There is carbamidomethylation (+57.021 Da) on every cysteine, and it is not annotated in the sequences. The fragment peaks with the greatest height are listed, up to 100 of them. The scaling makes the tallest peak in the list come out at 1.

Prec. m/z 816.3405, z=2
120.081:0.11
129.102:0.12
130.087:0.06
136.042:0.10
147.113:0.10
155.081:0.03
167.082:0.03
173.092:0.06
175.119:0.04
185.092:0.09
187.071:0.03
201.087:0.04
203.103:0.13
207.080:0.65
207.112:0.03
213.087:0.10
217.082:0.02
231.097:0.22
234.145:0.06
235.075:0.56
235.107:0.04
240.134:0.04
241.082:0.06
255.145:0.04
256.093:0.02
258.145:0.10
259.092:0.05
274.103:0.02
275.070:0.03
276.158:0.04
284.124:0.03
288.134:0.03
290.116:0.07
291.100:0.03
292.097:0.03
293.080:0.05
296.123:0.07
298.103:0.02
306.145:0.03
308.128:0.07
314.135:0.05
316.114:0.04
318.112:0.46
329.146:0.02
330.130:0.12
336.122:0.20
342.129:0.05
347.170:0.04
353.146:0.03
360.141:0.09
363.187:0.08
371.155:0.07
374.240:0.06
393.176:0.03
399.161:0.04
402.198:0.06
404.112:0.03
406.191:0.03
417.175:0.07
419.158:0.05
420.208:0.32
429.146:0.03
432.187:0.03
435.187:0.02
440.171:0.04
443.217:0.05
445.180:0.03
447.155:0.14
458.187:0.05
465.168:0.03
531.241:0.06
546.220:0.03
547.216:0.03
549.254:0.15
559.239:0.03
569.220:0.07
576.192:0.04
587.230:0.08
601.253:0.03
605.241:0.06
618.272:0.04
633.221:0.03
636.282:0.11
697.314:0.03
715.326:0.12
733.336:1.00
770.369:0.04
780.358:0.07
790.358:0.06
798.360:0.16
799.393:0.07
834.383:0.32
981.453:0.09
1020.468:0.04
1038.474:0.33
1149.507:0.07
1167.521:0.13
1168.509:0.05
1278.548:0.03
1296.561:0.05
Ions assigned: 147.11 = y1 | 276.16 = y2 | 363.19 = y3 | 420.21 = y4 | 549.25 = y5 | 636.28 = y6 | 733.34 = y7 | 834.38 = y8 | 981.45 = y9 | 1038.47 = y10 | 1167.52 = y11 | 1296.56 = y12 | 235.08 = b2 | 336.12 = b3 | 465.17 = b4 | 129.10 = y1-H2O | 130.09 = y1-NH3 | 258.15 = y2-H2O | 402.20 = y4-H2O | 531.24 = y5-H2O | 618.27 = y6-H2O | 715.33 = y7-H2O | 1020.47 = y10-H2O | 1149.51 = y11-H2O | 1278.55 = y12-H2O | 318.11 = b3-H2O | 447.16 = b4-H2O | 576.19 = b5-H2O | 633.22 = b6-H2O | 136.04 = a1 | 207.08 = a2 | 308.13 = a3 | 155.08 = int(AT-H2O) | 167.08 = int(PS-H2O) | 173.09 = int(AT) | 185.09 = int(PS) | 187.07 = int(EG) | 203.10 = int(TE-CO) | 213.09 = int(TE-H2O) | 217.08 = int(SE) | 231.10 = int(TE) | 241.08 = int(EE-H2O) | 256.09 = int(SEG-H2O) | 259.09 = int(EE) | 274.10 = int(SEG) | 288.13 = int(GFT-H2O) | 296.12 = int(PSE-H2O) | 298.10 = int(EEG-H2O) | 306.15 = int(GFT) | 314.14 = int(PSE) | 316.11 = int(EEG) | 342.13 = int(TEE-H2O) | 360.14 = int(TEE) | 371.16 = int(PSEG) | 435.19 = int(EGFT) | 458.19 = int(PSEGS) | 587.23 = int(PSEGSE) | 120.08 = immonium F
Proposed peptide: M(diox)ATEEGFTPSEGSEK (0.85) or something unlisted (0.15)
Modified residues: dioxidation on M1 | Chemical formula: C66H102N16O30S | Calculated mass: 1630.6668 Da | Mass error: -0.2 ppm | Intensity explained: 79% | Source protein: Flagellar filament outer layer protein (flaA, Q73M00) | Protein positions: 332-346 | Protein's organism: Treponema denticola | Neutral mass: 1630.666 Da

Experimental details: The sample was taken from Treponema denticola ATCC 35405. Sample details: strain: ATCC 35405. Cleaved with trypsin. Spectra from Q Exactive.